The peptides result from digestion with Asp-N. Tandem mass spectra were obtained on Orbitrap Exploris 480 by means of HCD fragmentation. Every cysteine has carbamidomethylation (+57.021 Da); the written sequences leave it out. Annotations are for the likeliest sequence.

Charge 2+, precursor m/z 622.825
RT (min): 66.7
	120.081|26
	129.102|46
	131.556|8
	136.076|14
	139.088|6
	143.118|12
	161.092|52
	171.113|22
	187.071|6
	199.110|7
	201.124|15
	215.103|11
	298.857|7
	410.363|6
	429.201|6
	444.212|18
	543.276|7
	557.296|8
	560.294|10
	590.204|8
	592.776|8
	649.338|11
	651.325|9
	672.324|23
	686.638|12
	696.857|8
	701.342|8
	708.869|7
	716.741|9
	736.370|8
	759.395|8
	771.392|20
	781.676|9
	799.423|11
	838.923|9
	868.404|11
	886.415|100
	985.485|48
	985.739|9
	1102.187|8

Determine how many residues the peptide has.
Residues: 12.

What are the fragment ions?
161.092: y2 +AA, 187.071: b2 +DA, 444.212: b4 +KE, 557.296: b5 +I, 672.324: b6 +D, 771.392: b7 +V, 886.415: b8 +D, 985.485: b9 +V, 868.404: b8-H2O, 143.118: internal-VA-CO, 171.113: internal-VA, 215.103: internal-DV, 429.201: internal-DVDV

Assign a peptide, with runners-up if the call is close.
DAKEIDVDVVAA (99%)

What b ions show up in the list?
b2, b4, b5, b6, b7, b8 and b9.

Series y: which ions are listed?
y2.

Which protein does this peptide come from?
Beta-galactosidase (LOC113504558, A0A7E5WQU6), residues 1822 to 1833.